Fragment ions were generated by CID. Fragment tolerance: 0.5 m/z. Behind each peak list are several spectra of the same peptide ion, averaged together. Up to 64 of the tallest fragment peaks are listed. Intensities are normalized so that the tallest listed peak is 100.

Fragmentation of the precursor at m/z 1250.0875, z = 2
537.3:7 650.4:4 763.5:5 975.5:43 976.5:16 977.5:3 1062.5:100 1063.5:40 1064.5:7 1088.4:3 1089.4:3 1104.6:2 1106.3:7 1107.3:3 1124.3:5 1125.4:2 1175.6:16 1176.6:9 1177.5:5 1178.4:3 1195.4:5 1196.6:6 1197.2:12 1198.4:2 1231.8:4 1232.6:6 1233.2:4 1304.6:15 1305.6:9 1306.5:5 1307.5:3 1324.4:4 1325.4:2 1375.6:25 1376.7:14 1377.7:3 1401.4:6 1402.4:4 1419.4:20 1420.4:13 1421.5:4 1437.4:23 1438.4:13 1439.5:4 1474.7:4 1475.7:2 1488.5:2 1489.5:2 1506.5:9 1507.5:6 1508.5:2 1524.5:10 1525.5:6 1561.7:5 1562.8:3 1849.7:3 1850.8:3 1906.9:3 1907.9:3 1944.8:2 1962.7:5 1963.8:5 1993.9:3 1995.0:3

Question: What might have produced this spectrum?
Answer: C(+57.02)MTLSGC(+57.02)QSVAEISPDLIQFSR
Probability: 0.99
Lower-ranked matches: nothing close

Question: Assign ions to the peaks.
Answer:
537.3 → y4
763.5 → y6
975.5 → y8
1062.5 → y9
1175.6 → y10
1304.6 → y11
1375.6 → y12
1474.7 → y13
1561.7 → y14
1906.9 → y17
1993.9 → y18
1104.6 → y20++
1124.3 → b10
1195.4 → b11
1324.4 → b12
1437.4 → b13
1524.5 → b14
1849.7 → b17
1962.7 → b18
1106.3 → b10-H2O
1419.4 → b13-H2O
1506.5 → b14-H2O
1944.8 → b18-H2O
976.5 → y8 iso1
1063.5 → y9 iso1
1125.4 → b10 iso1
1176.6 → y10 iso1
1305.6 → y11 iso1
1325.4 → b12 iso1
1376.7 → y12 iso1
1420.4 → b13-H2O iso1
1438.4 → b13 iso1
1475.7 → y13 iso1
1525.5 → b14 iso1
1562.8 → y14 iso1
1850.8 → b17 iso1
1907.9 → y17 iso1
1963.8 → b18 iso1
1995.0 → y18 iso1